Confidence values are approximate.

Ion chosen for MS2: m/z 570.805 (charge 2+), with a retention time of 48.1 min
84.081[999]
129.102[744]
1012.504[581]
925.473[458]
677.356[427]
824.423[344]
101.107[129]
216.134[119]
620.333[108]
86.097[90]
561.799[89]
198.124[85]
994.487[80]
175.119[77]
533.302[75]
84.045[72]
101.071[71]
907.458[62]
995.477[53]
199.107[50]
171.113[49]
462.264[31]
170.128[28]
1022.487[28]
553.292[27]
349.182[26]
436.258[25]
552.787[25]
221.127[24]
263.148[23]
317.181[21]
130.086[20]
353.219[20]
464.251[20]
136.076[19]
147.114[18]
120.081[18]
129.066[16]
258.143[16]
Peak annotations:
y1+ 175.12
y3+ 349.18
y4+ 462.26
y5+ 533.30
y6+ 620.33
y7+ 677.36
y8+ 824.42
y9+ 925.47
y10+ 1012.50
b2+ 216.13
b3+ 317.18
b4+ 464.25
y9-H2O+ 907.46
y10-H2O+ 994.49
y10-NH3+ 995.48
b2-H2O+ 198.12
b2-NH3+ 199.11
a1+ 101.11
precursor-H2O++ 561.80
Imm-K-NH3 84.08
Imm-L/I 86.10
Imm-F 120.08
Peptide call: KSTFGSALSSR, 99%
Modified residues: none | Molecular formula: C48H81N15O17 | Monoisotopic mass: 1139.5935 Da | Share of listed intensity explained: 76% | From protein: Protein LDB19 (LDB19, Q12502) | Residues: 91-101 | Taxon: Saccharomyces cerevisiae | Neutral mass: 1139.595 Da | Order not shown by the fragments: none

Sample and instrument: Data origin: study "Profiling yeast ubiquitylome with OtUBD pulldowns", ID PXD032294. Sample source (organism): Saccharomyces cerevisiae. The sample: material: whole cell lysate, affinity pulldown eluate; medium: YPD; time: mid-exponential phase. enzyme=trypsin. Instrument | Q Exactive.